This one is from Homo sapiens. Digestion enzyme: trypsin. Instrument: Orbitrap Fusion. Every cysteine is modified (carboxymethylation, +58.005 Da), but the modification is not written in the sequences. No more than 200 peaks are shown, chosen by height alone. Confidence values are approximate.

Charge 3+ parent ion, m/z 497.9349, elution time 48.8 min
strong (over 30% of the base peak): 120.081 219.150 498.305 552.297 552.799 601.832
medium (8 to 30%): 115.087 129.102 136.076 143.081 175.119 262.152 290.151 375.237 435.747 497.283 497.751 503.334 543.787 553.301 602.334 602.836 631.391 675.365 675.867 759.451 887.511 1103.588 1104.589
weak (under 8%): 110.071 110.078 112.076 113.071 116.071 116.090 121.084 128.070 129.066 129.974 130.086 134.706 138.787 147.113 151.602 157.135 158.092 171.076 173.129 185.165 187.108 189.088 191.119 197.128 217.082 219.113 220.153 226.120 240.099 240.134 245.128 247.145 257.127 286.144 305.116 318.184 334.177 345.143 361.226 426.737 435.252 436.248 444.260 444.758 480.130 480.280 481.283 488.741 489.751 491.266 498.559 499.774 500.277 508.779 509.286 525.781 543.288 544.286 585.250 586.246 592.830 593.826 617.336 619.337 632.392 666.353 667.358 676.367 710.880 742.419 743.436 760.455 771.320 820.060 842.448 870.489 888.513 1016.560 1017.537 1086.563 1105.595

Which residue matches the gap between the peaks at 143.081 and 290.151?
The spacing of 147.070 matches phenylalanine (F), whose residue mass is 147.068.

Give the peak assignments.
115.087 -> a2 | 116.090 -> a2 iso1 | 120.081 -> Imm-F | 121.084 -> Imm-F iso1 | 143.081 -> b2 | 158.092 -> y1-NH3 | 175.119 -> y1 | 187.108 -> internal VS | 189.088 -> internal SE-CO | 191.119 -> internal AF-CO | 217.082 -> internal SE | 219.113 -> internal AF | 219.150 -> internal FV-CO | 220.153 -> internal FV-CO iso1 | 245.128 -> y2-NH3 | 247.145 -> internal FV | 257.127 -> internal QQ | 262.152 -> y2 | 290.151 -> b3 | 318.184 -> internal AFV | 334.177 -> internal FVS | 345.143 -> internal SEQ | 375.237 -> y3 | 435.252 -> y7-H2O^2 | 435.747 -> y7-NH3^2 | 436.248 -> y7-NH3^2 iso1 | 444.260 -> y7^2 | 444.758 -> y7^2 iso1 | 498.305 -> internal QQKL | 499.774 -> y8-H2O^2 | 500.277 -> y8-H2O^2 iso1 | 503.334 -> y4 | 508.779 -> y8^2 | 543.288 -> y9-H2O^2 | 543.787 -> y9-NH3^2 | 544.286 -> y9-NH3^2 iso1 | 552.297 -> y9^2 | 552.799 -> y9^2 iso1 | 553.301 -> y9^2 iso2 | 592.830 -> y10-H2O^2 | 601.832 -> y10^2 | 602.334 -> y10^2 iso1 | 602.836 -> y10^2 iso2 | 631.391 -> y5 | 632.392 -> y5 iso1 | 666.353 -> y11-H2O^2 | 675.365 -> y11^2 | 675.867 -> y11^2 iso1 | 676.367 -> y11^2 iso2 | 710.880 -> y12^2 | 742.419 -> y6-NH3 | 759.451 -> y6 | 760.455 -> y6 iso1 | 870.489 -> y7-NH3 | 887.511 -> y7 | 888.513 -> y7 iso1 | 1016.560 -> y8 | 1086.563 -> y9-NH3 | 1103.588 -> y9 | 1104.589 -> y9 iso1 | 1105.595 -> y9 iso2

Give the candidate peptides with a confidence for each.
AAFVSEQQQKLSR, probability 0.99

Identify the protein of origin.
Integrin alpha-3 (ITGA3, P26006), residues 629 to 641.

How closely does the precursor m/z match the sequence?
theoretical_mz=497.9353; error=-0.9 ppm.

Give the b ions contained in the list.
b2 and b3.

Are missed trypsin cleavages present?
The missed-cleavage count is 1, with no cut after K10.